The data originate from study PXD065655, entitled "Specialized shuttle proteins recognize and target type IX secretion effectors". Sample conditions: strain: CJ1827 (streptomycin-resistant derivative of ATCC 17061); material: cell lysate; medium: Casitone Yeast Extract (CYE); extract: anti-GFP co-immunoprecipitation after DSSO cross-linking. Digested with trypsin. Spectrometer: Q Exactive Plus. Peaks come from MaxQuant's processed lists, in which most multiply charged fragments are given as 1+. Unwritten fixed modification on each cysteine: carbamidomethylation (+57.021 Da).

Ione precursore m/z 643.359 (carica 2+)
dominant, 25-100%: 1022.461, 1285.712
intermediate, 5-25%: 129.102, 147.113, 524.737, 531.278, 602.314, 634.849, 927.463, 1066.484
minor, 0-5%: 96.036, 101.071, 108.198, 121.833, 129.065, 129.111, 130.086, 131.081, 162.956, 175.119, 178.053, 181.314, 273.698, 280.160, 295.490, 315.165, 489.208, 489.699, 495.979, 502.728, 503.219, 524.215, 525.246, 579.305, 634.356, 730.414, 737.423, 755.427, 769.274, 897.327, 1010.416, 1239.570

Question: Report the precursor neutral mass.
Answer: A neutral mass of 1284.703 Da follows from (m/z − 1.00728) × 2.

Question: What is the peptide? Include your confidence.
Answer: KGEIQKAPASEK [firm, 99%]

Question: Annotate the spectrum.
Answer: 101.071 immonium Q, 129.102 y1-H2O, 130.086 y1-NH3, 147.113 y1, 315.165 b3, 531.278 y5, 579.305 y11++, 602.314 y6, 634.356 precursor-H2O++, 634.849 precursor-NH3++, 730.414 y7, 737.423 b7-H2O, 755.427 b7, 1285.712 precursor

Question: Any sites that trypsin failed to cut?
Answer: Cleavage did not occur after K1 and K6; the total is 2.

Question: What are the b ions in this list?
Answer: b3 and b7.